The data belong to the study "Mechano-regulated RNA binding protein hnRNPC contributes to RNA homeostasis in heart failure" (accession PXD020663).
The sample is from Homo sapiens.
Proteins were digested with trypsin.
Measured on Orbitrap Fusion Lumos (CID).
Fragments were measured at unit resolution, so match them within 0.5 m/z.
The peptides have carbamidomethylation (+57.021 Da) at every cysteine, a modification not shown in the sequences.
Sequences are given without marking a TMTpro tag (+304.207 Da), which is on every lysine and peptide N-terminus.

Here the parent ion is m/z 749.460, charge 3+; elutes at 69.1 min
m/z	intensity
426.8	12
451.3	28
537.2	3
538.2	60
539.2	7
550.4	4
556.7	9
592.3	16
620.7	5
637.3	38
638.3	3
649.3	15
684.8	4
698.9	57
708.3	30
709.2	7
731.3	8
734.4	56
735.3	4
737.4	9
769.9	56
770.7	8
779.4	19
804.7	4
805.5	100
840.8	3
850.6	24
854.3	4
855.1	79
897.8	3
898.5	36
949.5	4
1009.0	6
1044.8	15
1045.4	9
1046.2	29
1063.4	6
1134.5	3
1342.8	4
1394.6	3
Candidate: KDFLAGGVAAAVSK [confident]
Modifications: only the fixed ones | Matched intensity: 86% | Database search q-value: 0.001 | Protein match: ADP/ATP translocase 1 (SLC25A4, P12235) | Position in protein: 10-23 | Organism: Homo sapiens | Cleavage: one end was not made by the enzyme | Order taken from the database: F3-L4
Annotated peaks:
426.8	12	b2++
451.3	28	y1
537.2	3	none
538.2	60	y2
539.2	7	y2 M+1
550.4	4	none
556.7	9	b4++
592.3	16	b5++
620.7	5	b6++
637.3	38	y3
638.3	3	y3 M+1
649.3	15	b7++
684.8	4	none
698.9	57	b8++
708.3	30	y4
709.2	7	y4 M+1
731.3	8	none
734.4	56	b9++
735.3	4	none
737.4	9	b1
769.9	56	b10++
770.7	8	none
779.4	19	y5
804.7	4	none
805.5	100	b11++
840.8	3	none
850.6	24	y6
854.3	4	none
855.1	79	b12++
897.8	3	none
898.5	36	b13++
949.5	4	y7
1009.0	6	none
1044.8	15	none
1045.4	9	none
1046.2	29	none
1063.4	6	y9
1134.5	3	y10
1342.8	4	none
1394.6	3	y12